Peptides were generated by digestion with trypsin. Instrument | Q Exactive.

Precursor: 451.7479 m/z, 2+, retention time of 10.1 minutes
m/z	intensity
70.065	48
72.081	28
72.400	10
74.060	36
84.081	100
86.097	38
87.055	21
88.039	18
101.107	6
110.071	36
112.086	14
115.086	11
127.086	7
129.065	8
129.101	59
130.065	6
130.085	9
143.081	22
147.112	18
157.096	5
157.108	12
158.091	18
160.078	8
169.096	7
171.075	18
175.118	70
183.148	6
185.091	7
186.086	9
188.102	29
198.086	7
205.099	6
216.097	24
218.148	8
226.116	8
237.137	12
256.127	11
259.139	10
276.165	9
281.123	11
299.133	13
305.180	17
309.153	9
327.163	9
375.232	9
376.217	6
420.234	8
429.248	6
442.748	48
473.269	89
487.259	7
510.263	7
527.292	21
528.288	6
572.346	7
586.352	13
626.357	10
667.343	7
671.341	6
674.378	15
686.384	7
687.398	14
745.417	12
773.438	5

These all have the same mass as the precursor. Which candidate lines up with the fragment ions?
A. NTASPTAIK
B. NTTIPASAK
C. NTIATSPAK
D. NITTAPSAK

B, namely NTTIPASAK. Matches among the b and y ions: 3 for A, 9 for B, 4 for C and 5 for D.

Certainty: high, 99%
Peak identities:
70.07	immonium P
74.06	immonium T
84.08	immonium K-17
86.10	immonium L/I
87.06	a1
101.11	immonium K
129.10	y1-18
130.09	y1-17
147.11	y1
188.10	a2
198.09	b2-18
216.10	b2
218.15	y2
237.14	y5^2+
256.13	int. PAS
299.13	b3-18
305.18	y3
327.16	int. PASA
376.22	y4
473.27	y5
586.35	y6
667.34	b7-18
687.40	y7
Further peaks fit a co-eluting peptide: RGALEVTR, charge 2, m/z 451.26; its peaks: y1 175.12, y2 276.17, y3 375.23, b5 527.29, b6 626.36, y7 745.42